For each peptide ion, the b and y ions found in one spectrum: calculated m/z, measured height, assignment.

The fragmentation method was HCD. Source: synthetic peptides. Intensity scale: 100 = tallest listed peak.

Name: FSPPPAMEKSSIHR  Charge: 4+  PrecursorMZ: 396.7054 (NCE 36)
175.12 95 "y1", 235.11 17 "b2", 300.17 4 "y5++", 312.18 34 "y2", 364.21 10 "y6++",
418.22 11 "y11+++", 425.26 20 "y3", 494.26 15 "y8++", 512.29 36 "y4", 529.77 14 "y9++",
578.30 45 "y10++", 599.33 100 "y5", 626.83 14 "y11++", 727.42 43 "y6", 856.46 35 "y7",
987.50 19 "y8", 1058.54 19 "y9", 1155.59 13 "y10"

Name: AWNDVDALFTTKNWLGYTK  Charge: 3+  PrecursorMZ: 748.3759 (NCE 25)
248.16 2 "y2", 258.12 39 "b2", 372.17 3 "b3", 468.25 4 "y4", 487.19 4 "b4",
581.33 1 "y5", 586.26 1 "b5", 606.32 2 "y10++", 679.86 3 "y11++", 736.40 3 "y12++",
767.41 1 "y6", 771.92 6 "y13++", 829.43 20 "y14++", 878.97 14 "y15++", 881.45 3 "y7",
936.48 23 "y16++", 993.50 100 "y17++", 1009.55 2 "y8", 1086.54 1 "y18++", 1110.59 2 "y9",
1211.64 3 "y10", 1358.71 4 "y11"

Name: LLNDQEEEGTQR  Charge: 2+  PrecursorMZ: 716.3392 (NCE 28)
175.12 15 "y1", 227.18 61 "b2", 303.18 14 "y2", 341.22 18 "b3", 404.23 11 "y3",
456.25 19 "b4", 461.25 61 "y4", 488.72 6 "y8++", 546.23 3 "y9++", 584.30 5 "b5",
590.29 49 "y5", 603.26 22 "y10++", 659.80 13 "y11++", 713.35 5 "b6", 719.33 71 "y6",
842.39 2 "b7", 848.37 77 "y7", 971.43 1 "b8", 976.43 43 "y8", 1091.46 51 "y9",
1205.50 100 "y10", 1318.59 5 "y11"

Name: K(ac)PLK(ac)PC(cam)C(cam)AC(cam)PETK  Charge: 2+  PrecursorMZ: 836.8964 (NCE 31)
147.11 2 "y1", 248.16 11 "y2", 268.17 11 "b2", 381.25 47 "b3", 474.26 20 "y4",
551.36 27 "b4", 561.72 4 "y9++", 634.29 7 "y5", 646.78 8 "y10++", 705.32 3 "y6",
751.84 16 "y12++", 808.44 2 "b6", 865.35 3 "y7", 1025.38 4 "y8", 1039.51 3 "b8",
1122.44 100 "y9", 1199.54 7 "b9", 1292.54 13 "y10", 1405.63 6 "y11", 1425.63 2 "b11",
1502.68 3 "y12"

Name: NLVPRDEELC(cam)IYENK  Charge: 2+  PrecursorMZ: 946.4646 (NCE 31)
147.11 54 "y1", 228.13 84 "b2", 261.16 100 "y2", 327.20 44 "b3", 390.20 25 "y3",
553.26 63 "y4", 613.80 21 "b10++", 695.38 17 "b6", 832.90 18 "y13++", 939.46 14 "y7",
953.47 50 "b8", 1066.55 68 "b9", 1226.58 77 "b10", 1339.67 63 "b11", 1502.73 56 "b12",
1565.73 43 "y12", 1631.77 56 "b13"